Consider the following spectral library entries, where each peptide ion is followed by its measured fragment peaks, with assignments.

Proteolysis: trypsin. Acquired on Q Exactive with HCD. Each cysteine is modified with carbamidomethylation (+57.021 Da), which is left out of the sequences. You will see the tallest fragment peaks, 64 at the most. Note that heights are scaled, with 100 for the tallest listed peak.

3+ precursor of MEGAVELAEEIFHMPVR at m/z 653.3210
136.076 [12%]
141.102 [11%]
143.118 [11%]
157.134 [21%]
158.092 [15%] [y1-NH3+]
169.097 [21%]
170.092 [12%]
175.119 [83%] [y1+]
185.092 [10%]
185.129 [22%]
186.087 [17%]
188.074 [25%]
197.129 [11%]
198.087 [18%]
201.123 [10%]
212.103 [56%]
213.087 [15%]
215.139 [20%]
228.135 [14%] [GAV internal]
229.117 [14%]
230.113 [14%]
231.097 [12%]
233.095 [27%] [a2+]
242.150 [21%]
258.108 [10%] [EGA internal]
261.090 [16%] [b2+]
283.140 [18%]
298.176 [10%]
304.161 [10%]
318.112 [19%] [b3+]
325.187 [40%]
341.145 [13%]
368.230 [10%]
371.239 [23%] [y3+]
388.183 [13%]
396.225 [15%]
405.209 [27%]
408.225 [23%]
426.235 [19%]
429.228 [11%]
440.251 [16%]
502.283 [19%] [y4+]
518.294 [14%]
575.315 [100%]
580.309 [13%]
598.320 [11%]
639.338 [16%] [y5+]
640.357 [11%]
646.351 [67%]
680.355 [10%]
693.394 [17%]
711.404 [25%]
747.399 [89%]
786.408 [26%] [y6+]
840.423 [14%] [y15-H2O++]
857.446 [24%]
858.436 [30%]
875.458 [50%]
879.496 [20%]
899.488 [14%] [y7+]
907.478 [10%]
1028.536 [14%] [y8+]
1157.571 [14%] [y9+]
1228.617 [19%] [y10+]
Assignment confidence: 99%